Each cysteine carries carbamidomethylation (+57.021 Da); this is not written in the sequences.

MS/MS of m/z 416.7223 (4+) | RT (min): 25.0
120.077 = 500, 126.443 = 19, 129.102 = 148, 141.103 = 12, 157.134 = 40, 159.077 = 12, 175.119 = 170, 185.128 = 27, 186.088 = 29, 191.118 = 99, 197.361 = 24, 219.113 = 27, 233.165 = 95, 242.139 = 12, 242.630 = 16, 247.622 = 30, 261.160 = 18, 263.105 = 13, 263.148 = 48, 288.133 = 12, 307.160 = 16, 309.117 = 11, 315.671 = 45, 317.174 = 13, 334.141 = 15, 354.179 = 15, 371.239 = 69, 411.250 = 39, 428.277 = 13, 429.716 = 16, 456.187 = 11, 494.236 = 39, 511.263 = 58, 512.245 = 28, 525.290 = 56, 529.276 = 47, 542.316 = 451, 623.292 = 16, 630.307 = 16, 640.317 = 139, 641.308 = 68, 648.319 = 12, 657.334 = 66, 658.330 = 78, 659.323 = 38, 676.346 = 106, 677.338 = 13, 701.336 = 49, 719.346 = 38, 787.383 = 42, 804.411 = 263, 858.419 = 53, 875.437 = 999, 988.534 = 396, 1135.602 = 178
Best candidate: GKGQGTFIAFDNPRR, probability 95%
PTMs: none
Monoisotopic mass: 1662.8590 Da
Backbone bonds with an ion: 8 of 14
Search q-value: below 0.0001
From protein: 4-aminobutyrate aminotransferase (SMACR_01953, A0A8S8ZN27)
Species: Sordaria macrospora
Neutral mass: 1662.860 Da
Order taken from the database: G1-T6, P13-R14
Fragment annotation: {"175.12": "y_1", "428.28": "y_3", "542.32": "y_4", "657.33": "y_5", "804.41": "y_6", "875.44": "y_7", "988.53": "y_8", "1135.60": "y_9", "529.28": "b_6", "676.35": "b_7", "411.25": "y_3-NH3", "525.29": "y_4-NH3", "263.15": "y_4-NH3 2+", "640.32": "y_5-NH3", "787.38": "y_6-NH3", "858.42": "y_7-NH3", "429.72": "y_7-NH3 2+", "354.18": "b_4-NH3", "511.26": "b_6-H2O", "512.25": "b_6-NH3", "658.33": "b_7-H2O", "659.32": "b_7-NH3", "157.13": "IA-CO internal", "159.08": "GT internal", "185.13": "IA internal", "186.09": "GQ internal", "191.12": "AF-CO internal", "219.11": "AF internal", "233.17": "FI-CO internal", "261.16": "FI internal", "334.14": "AFD internal"}

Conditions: Sample: Sordaria macrospora. The sample: strain: R19027 (wild type); genotype: wild type; genome: PRJNA391581; material: mycelium; time: 7 days; medium: BMM liquid medium; method: trypsin digestion, pH 8. Digestion was done with trypsin.